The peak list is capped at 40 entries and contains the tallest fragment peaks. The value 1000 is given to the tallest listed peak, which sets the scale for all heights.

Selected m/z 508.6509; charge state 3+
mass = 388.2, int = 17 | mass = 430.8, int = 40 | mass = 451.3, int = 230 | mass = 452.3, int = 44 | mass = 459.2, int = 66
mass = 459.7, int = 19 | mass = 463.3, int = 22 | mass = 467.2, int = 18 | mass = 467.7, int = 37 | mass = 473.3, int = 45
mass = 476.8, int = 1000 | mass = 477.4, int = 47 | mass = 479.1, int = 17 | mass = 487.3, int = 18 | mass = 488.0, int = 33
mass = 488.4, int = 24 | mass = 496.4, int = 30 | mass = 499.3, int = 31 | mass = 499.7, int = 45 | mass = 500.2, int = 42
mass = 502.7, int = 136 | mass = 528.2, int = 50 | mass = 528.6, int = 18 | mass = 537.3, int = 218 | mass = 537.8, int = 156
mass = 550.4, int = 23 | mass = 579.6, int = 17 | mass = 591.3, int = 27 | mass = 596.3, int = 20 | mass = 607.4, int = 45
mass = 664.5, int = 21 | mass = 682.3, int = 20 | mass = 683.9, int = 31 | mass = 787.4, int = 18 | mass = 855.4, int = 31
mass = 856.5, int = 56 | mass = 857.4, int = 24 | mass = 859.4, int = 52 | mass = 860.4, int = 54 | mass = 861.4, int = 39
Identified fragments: 451.3 -> y(1) +K[+304.2071], 550.4 -> y(2) +V, 607.4 -> y(3) +G, 664.5 -> y(4) +G, 591.3 -> b(3) +K[+304.2071]SA, 860.4 -> b(6) +PAT, 430.8 -> b(6)++, 488.0 -> b(8)++ +GG, 537.3 -> b(9)++ or y(9)-H2O++, 452.3 -> y(1) M+1, 861.4 -> b(6) M+1
Best match: K[+304.2071]SAPATGGVK[+304.2071], 70%; else [+304.2071]-KSAPATGGVK[+304.2071], 15%
The fragments leave the site open.
Observed mass: 1522.931 Da

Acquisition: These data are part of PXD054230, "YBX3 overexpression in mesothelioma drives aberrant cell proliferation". Sample from Homo sapiens. OOPS (AGPC phase partition) interfaces and inputs solubilised in RapiGest, reduced, alkylated, trypsin digested, TMTpro labelled, high-pH reverse-phase fractionated; nano-LC C18 on Orbitrap Eclipse, DDA with TMT MS2/MS3. The sample: material: cultured cells; mixed conditions: mesothelioma patient-derived cell lines 7T, 8T, 13T and healthy primary control cells. Protein digestion was performed with trypsin. Method used for fragmentation: CID. Fragment m/z values are accurate only to about 0.5.